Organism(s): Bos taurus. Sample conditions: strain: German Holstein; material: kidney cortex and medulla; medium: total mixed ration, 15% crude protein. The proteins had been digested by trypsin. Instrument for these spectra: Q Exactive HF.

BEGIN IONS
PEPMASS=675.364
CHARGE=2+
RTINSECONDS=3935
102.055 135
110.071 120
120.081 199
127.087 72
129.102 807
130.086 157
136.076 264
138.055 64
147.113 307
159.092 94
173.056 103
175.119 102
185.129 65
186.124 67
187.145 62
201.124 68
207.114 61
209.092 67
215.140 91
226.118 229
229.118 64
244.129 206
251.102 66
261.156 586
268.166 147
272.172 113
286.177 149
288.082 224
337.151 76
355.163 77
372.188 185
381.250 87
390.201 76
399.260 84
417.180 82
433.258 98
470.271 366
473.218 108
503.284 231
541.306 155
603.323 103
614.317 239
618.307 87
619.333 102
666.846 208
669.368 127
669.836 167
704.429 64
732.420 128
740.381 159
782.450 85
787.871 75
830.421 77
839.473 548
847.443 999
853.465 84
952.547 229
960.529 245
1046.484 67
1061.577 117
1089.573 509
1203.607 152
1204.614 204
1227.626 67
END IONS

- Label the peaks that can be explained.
  102.055 -> Imm-E; 129.102 -> y1-H2O; 130.086 -> y1-NH3; 136.076 -> Imm-Y; 147.113 -> y1; 159.092 -> Imm-W; 201.124 -> LD-CO internal; 229.118 -> LD internal; 244.129 -> y2-NH3; 261.156 -> y2; 372.188 -> y3-H2O; 390.201 -> y3; 433.258 -> b3; 503.284 -> y4; 618.307 -> y5; 619.333 -> b4; 666.846 -> precursor-NH3(2+); 704.429 -> a5; 732.420 -> b5; 830.421 -> b6-NH3; 847.443 -> b6; 960.529 -> b7; 1061.577 -> a8; 1089.573 -> b8; 1203.607 -> b9; 1204.614 -> b9 13C

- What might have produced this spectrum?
  RLYWLDIENK, 0.99
Another precursor seems to contribute: LATLLGLQAPPTR (2+), giving 175.119 -> y1; 185.129 -> b2; 286.177 -> b3; 399.260 -> b4; 470.271 -> y4; 541.306 -> y5; 669.368 -> y6; 782.450 -> y7; 839.473 -> y8